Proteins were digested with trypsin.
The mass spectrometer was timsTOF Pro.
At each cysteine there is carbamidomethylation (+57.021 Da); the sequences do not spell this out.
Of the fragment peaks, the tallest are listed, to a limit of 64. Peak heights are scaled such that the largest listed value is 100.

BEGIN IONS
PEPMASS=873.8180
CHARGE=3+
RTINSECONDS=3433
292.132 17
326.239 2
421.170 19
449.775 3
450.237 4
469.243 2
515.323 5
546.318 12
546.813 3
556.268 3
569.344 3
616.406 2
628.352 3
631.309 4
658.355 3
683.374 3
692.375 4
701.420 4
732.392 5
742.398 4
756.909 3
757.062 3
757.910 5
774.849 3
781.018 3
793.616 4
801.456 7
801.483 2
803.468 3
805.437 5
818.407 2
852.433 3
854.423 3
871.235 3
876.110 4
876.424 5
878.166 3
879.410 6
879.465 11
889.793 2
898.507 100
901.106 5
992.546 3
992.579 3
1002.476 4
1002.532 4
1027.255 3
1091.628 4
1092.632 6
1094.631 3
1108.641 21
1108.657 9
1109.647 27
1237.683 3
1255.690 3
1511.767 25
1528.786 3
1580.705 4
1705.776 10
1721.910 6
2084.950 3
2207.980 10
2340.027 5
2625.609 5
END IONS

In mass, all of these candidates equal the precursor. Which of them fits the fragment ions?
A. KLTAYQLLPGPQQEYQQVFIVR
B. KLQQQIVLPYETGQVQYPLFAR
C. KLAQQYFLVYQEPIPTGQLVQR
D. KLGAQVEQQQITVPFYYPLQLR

C - KLAQQYFLVYQEPIPTGQLVQR.

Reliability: firm, 99%
Marked peaks: internal YQE = 421.170; y4+ = 515.323; b9++ = 546.318; b5+ = 569.344; y12++ = 683.374; b6+ = 732.392; y7+ = 801.456; y14-H2O++ = 805.437; b7+ = 879.465; y8+ = 898.507; b8+ = 992.546; b9+ = 1091.628; y10+ = 1108.641; y10+ isotope = 1109.647; y11+ = 1237.683; b12+ = 1511.767; y13+ = 1528.786; b14+ = 1721.910